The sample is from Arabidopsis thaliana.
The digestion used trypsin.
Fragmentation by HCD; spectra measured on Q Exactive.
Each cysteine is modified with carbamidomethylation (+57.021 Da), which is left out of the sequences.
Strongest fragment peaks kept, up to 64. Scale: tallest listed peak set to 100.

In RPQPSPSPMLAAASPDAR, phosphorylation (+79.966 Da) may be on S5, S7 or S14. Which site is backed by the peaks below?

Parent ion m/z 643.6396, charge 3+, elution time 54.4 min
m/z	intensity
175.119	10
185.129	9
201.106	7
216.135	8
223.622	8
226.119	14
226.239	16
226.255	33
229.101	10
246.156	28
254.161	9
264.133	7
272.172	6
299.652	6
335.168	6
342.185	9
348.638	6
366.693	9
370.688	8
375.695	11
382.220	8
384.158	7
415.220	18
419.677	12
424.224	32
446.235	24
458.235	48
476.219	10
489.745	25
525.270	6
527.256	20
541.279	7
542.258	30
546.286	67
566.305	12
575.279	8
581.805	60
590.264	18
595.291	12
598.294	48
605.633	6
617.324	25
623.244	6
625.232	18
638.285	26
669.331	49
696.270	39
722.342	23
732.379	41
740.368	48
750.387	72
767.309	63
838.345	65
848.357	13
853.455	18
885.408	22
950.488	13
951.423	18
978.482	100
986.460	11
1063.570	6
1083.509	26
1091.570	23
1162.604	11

A fit to b10++ at 546.286, b7 at 750.387 and b9 at 978.482 is obtained with S14 and not with S7. A fit to b10++ at 546.286, b7 at 750.387 and b9 at 978.482 is obtained with S14 and not with S5. The modification resides on S14; written in full, RPQPSPSPMLAAAS(ph)PDAR.

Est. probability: 0.99
Annotation:
175.12 y1
185.13 internal-LA
201.11 internal-PM-CO
226.12 internal-PQ
229.10 internal-PM
246.16 y2
254.16 b2
264.13 y5-H3PO4++
299.65 y6-H3PO4++
335.17 y7-H3PO4++
342.19 internal-PML
348.64 y6++
366.69 b7-H2O++
370.69 y8-H3PO4++
375.70 b7++
382.22 b3
384.16 y7++
415.22 b8-H2O++
419.68 y8++
424.22 b8++
458.24 y4
476.22 y9++
489.75 b9++
527.26 y5-H3PO4
541.28 y11-H3PO4++
546.29 b10++
566.31 b5
581.81 b11++
590.26 y11++
598.29 y6-H3PO4
617.32 b12++
625.23 y5
669.33 y7-H3PO4
696.27 y6
732.38 b7-H2O
740.37 y8-H3PO4
750.39 b7
767.31 y7
838.35 y8
853.46 y9-H3PO4
950.49 a9
951.42 y9
978.48 b9
1063.57 a10
1091.57 b10
1162.60 b11